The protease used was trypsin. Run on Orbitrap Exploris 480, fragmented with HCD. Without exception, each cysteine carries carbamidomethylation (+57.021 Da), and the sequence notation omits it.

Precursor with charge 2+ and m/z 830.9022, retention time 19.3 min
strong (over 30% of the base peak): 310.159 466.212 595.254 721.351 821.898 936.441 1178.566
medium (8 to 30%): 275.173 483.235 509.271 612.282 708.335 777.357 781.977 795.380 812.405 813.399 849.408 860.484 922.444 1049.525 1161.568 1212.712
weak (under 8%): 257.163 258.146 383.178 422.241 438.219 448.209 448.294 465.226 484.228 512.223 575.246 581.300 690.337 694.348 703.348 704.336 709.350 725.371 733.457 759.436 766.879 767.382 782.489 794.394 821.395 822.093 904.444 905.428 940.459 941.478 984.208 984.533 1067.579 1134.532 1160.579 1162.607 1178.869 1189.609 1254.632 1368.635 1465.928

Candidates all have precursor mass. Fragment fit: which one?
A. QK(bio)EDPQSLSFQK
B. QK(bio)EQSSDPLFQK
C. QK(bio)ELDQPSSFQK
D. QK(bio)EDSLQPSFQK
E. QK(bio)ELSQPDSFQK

Option: E; peptide: QK(bio)ELSQPDSFQK. Matches among the b and y ions: 8 for A, 7 for B, 10 for C, 8 for D and 14 for E.

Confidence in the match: 90%
Fragment assignments: 821.898 -> precursor-H2O++, 721.351 -> y6+, 595.254 -> b3-NH3+, 466.212 -> b2-NH3+, 936.441 -> y8+, 1178.566 -> y10+, 1049.525 -> y9+, 708.335 -> b4-NH3+, 509.271 -> y4+, 483.235 -> b2+, 922.444 -> b6-H2O+, 849.408 -> y7+, 612.282 -> b3+, 275.173 -> y2+, 795.380 -> b5-NH3+, 812.405 -> b5+, 725.371 -> b4+, 940.459 -> b6+, 422.241 -> y3+, 1160.579 -> y10-H2O+, 258.146 -> y2-NH3+, 1134.532 -> b8-H2O+, 794.394 -> b5-H2O+, 767.382 -> y11++ M+1, 1368.635 -> b10-H2O+, 257.163 -> y2-H2O+, 766.879 -> y11++, 465.226 -> b2-H2O+, 704.336 -> y6-NH3+, 575.246 -> int. PDSFQ, 703.348 -> y6-H2O+